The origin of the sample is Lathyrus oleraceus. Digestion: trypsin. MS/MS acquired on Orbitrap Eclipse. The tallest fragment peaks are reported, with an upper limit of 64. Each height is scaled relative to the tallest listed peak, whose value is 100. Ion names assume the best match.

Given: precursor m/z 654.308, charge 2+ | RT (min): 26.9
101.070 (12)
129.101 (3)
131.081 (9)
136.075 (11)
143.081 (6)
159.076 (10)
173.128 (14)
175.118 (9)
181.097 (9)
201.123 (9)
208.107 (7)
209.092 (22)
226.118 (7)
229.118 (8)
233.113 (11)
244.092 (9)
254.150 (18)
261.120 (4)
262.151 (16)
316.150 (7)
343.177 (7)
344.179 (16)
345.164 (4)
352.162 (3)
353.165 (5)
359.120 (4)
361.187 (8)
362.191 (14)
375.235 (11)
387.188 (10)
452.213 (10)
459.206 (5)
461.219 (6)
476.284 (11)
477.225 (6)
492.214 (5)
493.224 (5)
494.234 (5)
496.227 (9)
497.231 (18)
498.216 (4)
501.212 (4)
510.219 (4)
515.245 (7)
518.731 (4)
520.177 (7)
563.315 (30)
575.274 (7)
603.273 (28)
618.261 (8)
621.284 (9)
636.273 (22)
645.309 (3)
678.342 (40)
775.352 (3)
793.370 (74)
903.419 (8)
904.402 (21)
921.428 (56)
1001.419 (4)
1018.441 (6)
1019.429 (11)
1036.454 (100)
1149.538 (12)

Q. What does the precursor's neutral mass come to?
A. A neutral mass of 1306.601 Da follows from (m/z − 1.00728) × 2.

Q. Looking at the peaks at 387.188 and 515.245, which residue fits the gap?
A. Observed 128.057, residue mass 128.059, matched to glutamine (Q).

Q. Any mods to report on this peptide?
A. No, nothing to report.

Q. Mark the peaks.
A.
m/z 175.12: y1
m/z 262.15: y2
m/z 375.24: y3
m/z 476.28: y4
m/z 563.32: y5
m/z 678.34: y6
m/z 793.37: y7
m/z 921.43: y8
m/z 461.22: y8++
m/z 1036.45: y9
m/z 518.73: y9++
m/z 1149.54: y10
m/z 575.27: y10++
m/z 159.08: b2
m/z 387.19: b4
m/z 515.25: b5
m/z 775.35: y7-H2O
m/z 903.42: y8-H2O
m/z 904.40: y8-NH3
m/z 452.21: y8-H2O++
m/z 1018.44: y9-H2O
m/z 1019.43: y9-NH3
m/z 510.22: y9-NH3++
m/z 254.15: b3-H2O
m/z 497.23: b5-H2O
m/z 498.22: b5-NH3
m/z 131.08: a2
m/z 645.31: precursor-H2O++
m/z 173.13: int SL-CO
m/z 201.12: int SL
m/z 229.12: int LD
m/z 244.09: int DQ
m/z 316.15: int SLD
m/z 359.12: int DQD
m/z 101.07: imm Q

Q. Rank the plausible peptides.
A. ASLDQDDSTLSR - confident

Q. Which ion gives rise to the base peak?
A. You are looking at y9 at m/z 1036.454, which corresponds to the last 9 residues (DQDDSTLSR), charge 1+.

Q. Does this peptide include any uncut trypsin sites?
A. Missed cleavages: none.

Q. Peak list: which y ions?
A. y1, y2, y3, y4, y5, y6, y7, y8, y9 and y10.